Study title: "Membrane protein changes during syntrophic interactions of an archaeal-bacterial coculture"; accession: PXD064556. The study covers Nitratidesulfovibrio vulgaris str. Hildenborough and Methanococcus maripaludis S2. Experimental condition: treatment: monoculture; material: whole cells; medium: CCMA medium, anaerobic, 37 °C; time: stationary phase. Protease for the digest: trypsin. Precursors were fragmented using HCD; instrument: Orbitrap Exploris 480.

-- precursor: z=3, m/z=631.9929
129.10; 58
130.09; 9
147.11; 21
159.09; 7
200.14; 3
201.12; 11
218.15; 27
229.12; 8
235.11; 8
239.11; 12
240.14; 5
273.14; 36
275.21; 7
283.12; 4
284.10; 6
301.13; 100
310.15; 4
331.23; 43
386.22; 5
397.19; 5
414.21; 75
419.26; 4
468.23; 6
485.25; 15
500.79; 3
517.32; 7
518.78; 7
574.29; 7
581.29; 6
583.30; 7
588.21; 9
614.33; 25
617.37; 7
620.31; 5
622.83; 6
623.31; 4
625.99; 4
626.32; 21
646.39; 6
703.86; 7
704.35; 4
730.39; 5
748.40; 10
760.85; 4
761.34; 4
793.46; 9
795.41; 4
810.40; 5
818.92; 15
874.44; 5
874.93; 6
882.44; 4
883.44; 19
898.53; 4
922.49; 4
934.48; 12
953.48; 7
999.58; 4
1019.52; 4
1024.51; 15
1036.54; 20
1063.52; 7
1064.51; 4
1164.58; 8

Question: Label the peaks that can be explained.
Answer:
147.11: y1 +K
275.21: y2 +K
617.37: y5 +ENV
748.40: y6 +M
934.48: y7 +W
1063.52: y8 +E
1164.58: y9 +T
703.86: y11++ +NK
818.92: y13++ +MV
883.44: y14++ +E
730.39: b6
760.85: b12++
874.44: b14++ +VK
129.10: y1-H2O
130.09: y1-NH3
810.40: y13-NH3++
874.93: y14-NH3++
240.14: b2-H2O
625.99: prec-H2O+++
626.32: prec-NH3+++
159.09: Imm-W

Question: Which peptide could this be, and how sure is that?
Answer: KEMVNKTEWMENVKK 0.99

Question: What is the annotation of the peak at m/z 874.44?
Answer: It is b14++ at m/z 874.44: the first 14 residues (KEMVNKTEWMENVK), charge 2+.

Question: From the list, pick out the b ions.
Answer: b6, b12 and b14.

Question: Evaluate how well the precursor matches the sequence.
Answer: The m/z should be 631.9902 in theory, so the error is +4.2 ppm.

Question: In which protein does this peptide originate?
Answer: Acetolactate synthase (ilvB, Q6LZH8, Methanococcus maripaludis), residues 335 to 349.